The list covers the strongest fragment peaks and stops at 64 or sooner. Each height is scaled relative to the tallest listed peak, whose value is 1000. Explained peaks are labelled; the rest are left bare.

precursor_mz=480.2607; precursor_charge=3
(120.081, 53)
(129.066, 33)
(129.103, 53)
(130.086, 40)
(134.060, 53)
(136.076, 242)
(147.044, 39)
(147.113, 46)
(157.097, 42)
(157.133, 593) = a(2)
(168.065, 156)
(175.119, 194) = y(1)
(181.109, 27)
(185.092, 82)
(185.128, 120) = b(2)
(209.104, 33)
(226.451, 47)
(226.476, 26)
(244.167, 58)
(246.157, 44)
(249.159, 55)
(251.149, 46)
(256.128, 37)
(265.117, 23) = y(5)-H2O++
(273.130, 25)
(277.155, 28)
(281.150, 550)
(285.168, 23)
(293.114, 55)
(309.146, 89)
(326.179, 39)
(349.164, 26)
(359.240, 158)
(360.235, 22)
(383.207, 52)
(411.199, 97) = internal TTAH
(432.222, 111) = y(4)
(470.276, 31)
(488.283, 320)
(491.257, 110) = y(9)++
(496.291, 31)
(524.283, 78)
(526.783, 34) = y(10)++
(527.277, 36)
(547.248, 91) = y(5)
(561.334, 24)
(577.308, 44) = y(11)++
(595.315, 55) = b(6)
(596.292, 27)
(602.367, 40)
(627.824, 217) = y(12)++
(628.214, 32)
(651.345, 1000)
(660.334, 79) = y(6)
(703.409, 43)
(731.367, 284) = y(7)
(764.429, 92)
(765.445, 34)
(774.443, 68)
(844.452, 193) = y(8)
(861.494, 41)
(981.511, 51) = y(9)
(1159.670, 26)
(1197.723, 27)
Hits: {"AITTAHLALDAADR": "99%"}
Modified residues: none
Elemental formula: C61H103N19O21
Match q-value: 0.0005
Measured neutral mass: 1437.760 Da

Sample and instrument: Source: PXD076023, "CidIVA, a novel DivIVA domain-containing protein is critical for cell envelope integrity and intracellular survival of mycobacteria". Sample details: organism: Mycobacterium smegmatis; material: cell lysate immunoprecipitate; treatment: anti-FLAG pull-down; time: 12 h growth. Protease for the digest: trypsin. The spectra come from orbitrap, and fragmentation was by HCD.